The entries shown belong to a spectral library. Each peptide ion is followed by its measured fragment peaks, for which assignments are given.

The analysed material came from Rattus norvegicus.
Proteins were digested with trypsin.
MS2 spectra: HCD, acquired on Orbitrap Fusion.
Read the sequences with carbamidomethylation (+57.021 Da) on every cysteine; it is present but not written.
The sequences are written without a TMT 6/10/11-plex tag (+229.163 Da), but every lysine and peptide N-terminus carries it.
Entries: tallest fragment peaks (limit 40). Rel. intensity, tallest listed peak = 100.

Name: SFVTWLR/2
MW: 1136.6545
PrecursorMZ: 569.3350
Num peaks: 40
120.081 11 F immonium
156.113 9
158.092 15 y1-NH3
159.092 60 W immonium
175.119 77 y1
230.170 50 tag ion
248.181 14
271.177 19 y2-NH3
272.176 7
288.134 11 internal-TW
289.208 8 a1
317.203 20 b1
343.255 11
365.239 14
436.276 11 a2
456.339 13
457.256 10 y3-NH3
464.271 42 b2
518.796 7
535.345 16 a3
547.322 9
560.330 10 parent-H2O++
563.340 53 b3
575.330 11 y4
620.361 16
636.393 9 a4
646.377 34 b4-H2O
664.387 100 b4
674.398 10 y5
721.409 8
821.467 17 y6
822.472 20 a5
832.456 11 b5-H2O
850.466 23 b5
908.499 22
962.514 8
979.535 49
980.534 50
982.545 38
983.543 44
Probability correct: 0.99

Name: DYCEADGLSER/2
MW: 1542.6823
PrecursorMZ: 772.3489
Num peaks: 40
136.076 11 Y immonium
158.092 16 y1-NH3
175.119 44 y1
181.097 6
181.598 29
186.153 9
188.160 8
189.087 8 internal-SE-CO
199.071 8 internal-SE-H2O
217.082 7 internal-SE
230.170 100 tag ion
240.134 6
247.197 16
248.181 18
269.124 6
273.212 18
290.080 11 internal-CE
344.249 8
345.198 42 b1
374.167 9 y3-NH3
376.277 20
391.193 8 y3
473.330 13
480.266 11 a2
505.319 10
508.260 22 b2
561.299 83 y5
668.291 12 b3
747.361 11 y7
750.895 6
769.338 10 a4
779.418 8
797.334 21 b4
868.373 11 b5
895.448 7
983.399 26 b6
1040.419 19 b7
1199.500 15 y10
1386.568 6
1388.571 6
Probability correct: 0.99